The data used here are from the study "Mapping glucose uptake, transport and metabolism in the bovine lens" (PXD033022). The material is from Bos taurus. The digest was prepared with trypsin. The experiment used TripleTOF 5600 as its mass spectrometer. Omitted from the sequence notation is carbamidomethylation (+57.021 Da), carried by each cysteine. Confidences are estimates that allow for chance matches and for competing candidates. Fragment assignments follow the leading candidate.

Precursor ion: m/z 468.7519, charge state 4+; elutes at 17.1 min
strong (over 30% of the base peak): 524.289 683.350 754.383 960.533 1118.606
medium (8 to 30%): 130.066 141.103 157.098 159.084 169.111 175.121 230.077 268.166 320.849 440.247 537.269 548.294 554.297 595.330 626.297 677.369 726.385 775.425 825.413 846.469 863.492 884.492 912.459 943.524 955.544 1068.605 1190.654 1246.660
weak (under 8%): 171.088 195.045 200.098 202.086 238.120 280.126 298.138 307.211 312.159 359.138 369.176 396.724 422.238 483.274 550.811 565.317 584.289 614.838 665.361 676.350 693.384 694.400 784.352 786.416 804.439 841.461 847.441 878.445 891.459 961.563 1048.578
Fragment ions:
175.12 → y1
565.32 → y4
693.38 → y5
396.72 → y6^2
863.49 → y7
960.53 → y8
320.85 → y8^3
524.29 → y9^2
1118.61 → y10
595.33 → y11^2
1246.66 → y12
440.25 → b4
683.35 → b6
754.38 → b7
825.41 → b8
912.46 → b9
548.29 → y4-17
676.35 → y5-17
775.43 → y6-17
846.47 → y7-17
943.52 → y8-17
550.81 → y10-18^2
614.84 → y12-18^2
307.21 → b3-18
422.24 → b4-18
268.17 → internal PAV
Best hit: KPVDWGAASPAVQSFRR, probability 0.99
PTMs: none
Molecular formula: C84H130N26O23
Calculated mass: 1870.9802 Da
Precursor mass error: -0.9 ppm
Bonds covered: 11 of 16
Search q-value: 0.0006
From protein: Gamma-crystallin S (CRYGS, P06504)
Taxon: Bos taurus
Measured neutral mass: 1870.978 Da
Residues the ladder does not order: K1-D4, S14-R16